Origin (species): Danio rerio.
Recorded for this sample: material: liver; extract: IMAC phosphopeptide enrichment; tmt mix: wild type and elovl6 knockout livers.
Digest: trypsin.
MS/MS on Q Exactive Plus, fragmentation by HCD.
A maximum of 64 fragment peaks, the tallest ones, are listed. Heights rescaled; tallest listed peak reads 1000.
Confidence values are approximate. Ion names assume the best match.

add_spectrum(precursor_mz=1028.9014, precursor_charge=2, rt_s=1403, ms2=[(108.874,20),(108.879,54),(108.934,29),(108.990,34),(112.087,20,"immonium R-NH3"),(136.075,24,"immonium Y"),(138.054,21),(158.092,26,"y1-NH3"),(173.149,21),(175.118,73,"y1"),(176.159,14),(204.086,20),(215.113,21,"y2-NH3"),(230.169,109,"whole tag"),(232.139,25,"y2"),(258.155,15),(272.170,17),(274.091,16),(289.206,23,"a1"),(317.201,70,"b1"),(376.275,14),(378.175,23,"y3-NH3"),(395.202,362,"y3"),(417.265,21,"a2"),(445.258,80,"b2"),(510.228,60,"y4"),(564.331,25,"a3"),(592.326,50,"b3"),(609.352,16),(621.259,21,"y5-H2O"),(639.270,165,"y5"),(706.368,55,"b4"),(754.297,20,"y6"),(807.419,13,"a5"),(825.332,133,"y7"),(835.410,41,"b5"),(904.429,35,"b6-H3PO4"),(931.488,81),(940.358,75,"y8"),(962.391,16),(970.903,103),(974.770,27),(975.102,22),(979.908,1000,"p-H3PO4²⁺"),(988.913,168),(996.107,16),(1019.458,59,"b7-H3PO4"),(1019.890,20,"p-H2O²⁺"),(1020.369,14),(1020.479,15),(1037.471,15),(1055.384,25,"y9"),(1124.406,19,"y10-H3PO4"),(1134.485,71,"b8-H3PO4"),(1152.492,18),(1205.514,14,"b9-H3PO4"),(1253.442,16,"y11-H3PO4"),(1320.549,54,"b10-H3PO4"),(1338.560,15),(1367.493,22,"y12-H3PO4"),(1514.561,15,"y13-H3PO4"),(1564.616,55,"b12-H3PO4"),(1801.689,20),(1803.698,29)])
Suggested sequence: [+229.1629]-SQFNES[+79.9663]DDADEDYGR [99%]
Elemental formula: C78[13C]4H119N21[15N]O38P | Mass error: -0.7 ppm | Matched intensity: 78% | Observed mass: 2055.788 Da